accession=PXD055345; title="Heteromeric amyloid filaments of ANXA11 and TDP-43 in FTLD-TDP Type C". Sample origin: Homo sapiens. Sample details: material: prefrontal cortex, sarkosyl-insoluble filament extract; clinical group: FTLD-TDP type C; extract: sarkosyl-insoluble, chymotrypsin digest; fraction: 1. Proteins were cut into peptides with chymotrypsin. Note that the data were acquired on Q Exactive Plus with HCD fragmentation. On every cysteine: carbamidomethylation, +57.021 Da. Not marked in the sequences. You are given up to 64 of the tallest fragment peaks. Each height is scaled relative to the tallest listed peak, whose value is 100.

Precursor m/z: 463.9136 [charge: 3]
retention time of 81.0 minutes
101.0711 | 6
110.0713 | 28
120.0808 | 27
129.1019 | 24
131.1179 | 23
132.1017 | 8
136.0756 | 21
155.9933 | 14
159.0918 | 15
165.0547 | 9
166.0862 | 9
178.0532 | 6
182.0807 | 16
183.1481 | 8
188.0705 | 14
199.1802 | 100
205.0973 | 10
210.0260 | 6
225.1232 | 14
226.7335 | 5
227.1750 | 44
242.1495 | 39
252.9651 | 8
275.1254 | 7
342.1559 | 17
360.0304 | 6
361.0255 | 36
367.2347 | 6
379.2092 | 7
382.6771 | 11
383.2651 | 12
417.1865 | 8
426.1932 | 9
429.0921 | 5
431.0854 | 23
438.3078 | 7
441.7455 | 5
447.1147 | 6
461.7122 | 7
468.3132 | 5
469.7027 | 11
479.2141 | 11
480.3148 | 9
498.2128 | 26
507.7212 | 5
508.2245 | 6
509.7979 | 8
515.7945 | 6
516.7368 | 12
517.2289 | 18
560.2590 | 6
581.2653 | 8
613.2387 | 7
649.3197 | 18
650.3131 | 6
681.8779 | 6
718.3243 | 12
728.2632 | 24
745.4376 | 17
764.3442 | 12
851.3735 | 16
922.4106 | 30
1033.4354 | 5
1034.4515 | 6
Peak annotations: Imm-Q (101.0711) | Imm-H (110.0713) | Imm-W (159.0918) | a2 (199.1802) | y1 (205.0973) | b2 (227.1750) | int LQ (242.1495) | int HH (275.1254) | y2 (342.1559) | y6++ (382.6771) | y7-H2O++ (417.1865) | y7++ (426.1932) | y8++ (461.7122) | b4 (468.3132) | y3 (479.2141) | y9-H2O++ (516.7368) | y9-NH3++ (517.2289) | y5 (649.3197) | y6 (764.3442) | y7 (851.3735) | y8 (922.4106)
Possible sequences:
- LLLQASDGIHHW | very strong
PTMs: none | Formula: C64H96N18O17 | Error: -0.8 ppm | Backbone bonds with an ion: 8 of 11 | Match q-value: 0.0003 | Taxon: Homo sapiens | Precursor neutral mass: 1388.719 Da